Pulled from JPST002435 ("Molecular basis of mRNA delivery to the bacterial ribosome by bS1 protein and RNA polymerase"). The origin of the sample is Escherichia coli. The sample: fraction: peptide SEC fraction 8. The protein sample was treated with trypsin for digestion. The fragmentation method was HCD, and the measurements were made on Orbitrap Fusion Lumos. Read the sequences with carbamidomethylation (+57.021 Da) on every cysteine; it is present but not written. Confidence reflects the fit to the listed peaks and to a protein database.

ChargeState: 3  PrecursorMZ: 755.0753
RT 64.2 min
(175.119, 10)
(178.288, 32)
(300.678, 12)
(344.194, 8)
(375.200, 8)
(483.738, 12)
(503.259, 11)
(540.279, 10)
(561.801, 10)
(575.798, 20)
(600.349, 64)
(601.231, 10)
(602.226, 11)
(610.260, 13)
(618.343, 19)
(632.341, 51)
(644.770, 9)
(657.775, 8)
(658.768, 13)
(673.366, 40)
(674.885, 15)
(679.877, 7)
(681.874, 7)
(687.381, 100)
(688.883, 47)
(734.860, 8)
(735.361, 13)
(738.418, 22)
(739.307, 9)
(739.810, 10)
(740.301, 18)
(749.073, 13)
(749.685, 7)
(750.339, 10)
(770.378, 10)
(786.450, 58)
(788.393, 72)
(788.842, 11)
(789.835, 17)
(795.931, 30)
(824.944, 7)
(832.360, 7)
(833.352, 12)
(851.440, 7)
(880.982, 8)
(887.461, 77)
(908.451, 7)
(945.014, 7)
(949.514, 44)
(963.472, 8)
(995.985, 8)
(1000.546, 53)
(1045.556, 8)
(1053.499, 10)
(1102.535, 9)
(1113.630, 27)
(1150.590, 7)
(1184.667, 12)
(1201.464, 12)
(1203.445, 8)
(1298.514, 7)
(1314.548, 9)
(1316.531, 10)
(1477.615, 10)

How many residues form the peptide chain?
Peptide length = 21 residues.

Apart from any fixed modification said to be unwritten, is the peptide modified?
No modification to report.

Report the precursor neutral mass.
Subtract 1.00728 from the m/z and multiply the result by 3: 2262.204 Da.

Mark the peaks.
y1 +R	175.12
y3 +AE	375.20
y4 +Q	503.26
y6 +GL	673.37
y7 +D	788.39
y8 +V	887.46
y9 +L	1000.55
y10 +L	1113.63
y11 +A	1184.67
b6	610.26
b8 +KL	851.44
b9(2+) +D	483.74
b10(2+) +L	540.28
b11 +A	1150.59
b11(2+)	575.80
b12(2+) +L	632.34
b13(2+) +L	688.88
b14(2+) +V	738.42
b15(2+) +D	795.93
b17(2+) +GL	880.98
b18(2+) +Q	945.01
y7-H2O	770.38
b13-H2O(2+)	679.88
parent-H2O(3+)	749.07

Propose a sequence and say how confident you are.
HGTQGEKLDLALLVDGLQAER
Estimated confidence: 0.99
Close rivals: none found

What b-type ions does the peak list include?
b6, b8, b9, b10, b11, b12, b13, b14, b15, b17 and b18.

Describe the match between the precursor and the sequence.
The theoretical value, m/z 755.0729, yields a relative error of +3.2 ppm.

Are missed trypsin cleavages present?
Number missed: 1, directly after K7.

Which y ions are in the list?
y1, y3, y4, y6, y7, y8, y9, y10 and y11.